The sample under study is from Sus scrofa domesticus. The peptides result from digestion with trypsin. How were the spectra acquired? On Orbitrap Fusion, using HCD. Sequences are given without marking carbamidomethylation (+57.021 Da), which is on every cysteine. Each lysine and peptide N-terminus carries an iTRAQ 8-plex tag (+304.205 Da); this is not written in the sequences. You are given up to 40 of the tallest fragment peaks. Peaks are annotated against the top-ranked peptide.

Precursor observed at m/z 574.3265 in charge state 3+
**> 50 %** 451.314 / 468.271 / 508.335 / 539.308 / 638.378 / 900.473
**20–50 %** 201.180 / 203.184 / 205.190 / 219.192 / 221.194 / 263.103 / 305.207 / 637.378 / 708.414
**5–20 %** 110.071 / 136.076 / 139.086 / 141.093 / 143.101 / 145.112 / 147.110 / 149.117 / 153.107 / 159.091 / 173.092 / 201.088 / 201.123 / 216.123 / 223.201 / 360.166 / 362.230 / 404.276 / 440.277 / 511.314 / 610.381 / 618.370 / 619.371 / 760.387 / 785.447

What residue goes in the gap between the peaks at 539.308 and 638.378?
The spacing comes out at 99.070. That corresponds to valine (V), residue mass 99.068.

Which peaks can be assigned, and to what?
imm. Y = 136.08; int(AE-CO) = 173.09; int(AE) = 201.09; int(FD) = 263.10; a1 = 440.28; y1 = 451.31; b1 = 468.27; y2 = 508.34; a2 = 511.31; b2 = 539.31; a3 = 610.38; y3-H2O = 619.37; y3 = 637.38; b3 = 638.38; y4 = 708.41; b4 = 785.45; b5 = 900.47

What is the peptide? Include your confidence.
YAVFDLAEGK (99%)